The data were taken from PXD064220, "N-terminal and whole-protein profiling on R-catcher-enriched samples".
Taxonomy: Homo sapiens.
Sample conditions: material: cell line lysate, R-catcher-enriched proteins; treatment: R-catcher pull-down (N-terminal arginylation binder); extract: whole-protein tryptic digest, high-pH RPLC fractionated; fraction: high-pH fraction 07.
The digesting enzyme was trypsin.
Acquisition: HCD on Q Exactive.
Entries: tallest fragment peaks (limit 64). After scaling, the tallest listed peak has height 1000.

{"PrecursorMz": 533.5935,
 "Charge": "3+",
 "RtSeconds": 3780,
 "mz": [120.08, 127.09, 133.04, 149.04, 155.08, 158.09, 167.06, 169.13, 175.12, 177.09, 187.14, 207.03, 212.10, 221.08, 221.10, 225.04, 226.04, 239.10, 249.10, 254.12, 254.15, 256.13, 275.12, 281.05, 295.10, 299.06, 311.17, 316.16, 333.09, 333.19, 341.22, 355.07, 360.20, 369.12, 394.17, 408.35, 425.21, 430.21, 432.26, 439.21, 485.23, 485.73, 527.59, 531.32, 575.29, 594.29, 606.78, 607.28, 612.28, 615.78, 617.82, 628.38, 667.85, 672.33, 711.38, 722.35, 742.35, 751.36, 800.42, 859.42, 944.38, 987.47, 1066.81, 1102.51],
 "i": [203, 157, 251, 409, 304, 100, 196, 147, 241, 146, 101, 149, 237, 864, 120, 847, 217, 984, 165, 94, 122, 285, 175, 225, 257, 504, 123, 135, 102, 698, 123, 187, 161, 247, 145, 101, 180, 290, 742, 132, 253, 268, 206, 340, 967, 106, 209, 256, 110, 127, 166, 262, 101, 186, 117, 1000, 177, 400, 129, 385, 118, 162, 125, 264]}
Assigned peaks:
* 120.08 = imm. F
* 127.09 = a2
* 155.08 = b2
* 158.09 = y1-17
* 175.12 = y1
* 256.13 = b3
* 360.20 = y3
* 430.21 = y7^2
* 439.21 = b8^2
* 485.23 = y8-18^2
* 485.73 = y8-17^2
* 527.59 = precursor-18^3
* 575.29 = y5
* 594.29 = b6-18
* 606.78 = y10-18^2
* 607.28 = y10-17^2
* 615.78 = y10^2
* 672.33 = y11^2
* 722.35 = y6
* 742.35 = y13-18^2
* 751.36 = y13^2
* 859.42 = y7
* 987.47 = y8
* 1102.51 = y9
Rank 1: PGTLQDQHFSQANR [near certain]
Mods: none
Formula: C67H103N23O23
Calculated monoisotopic mass: 1597.7597 Da
Error: -0.7 ppm
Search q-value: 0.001
Protein: Taperin (TPRN, Q4KMQ1)
Measured neutral mass: 1597.759 Da
Residues whose order the peaks leave open: S10-Q11, A12-N13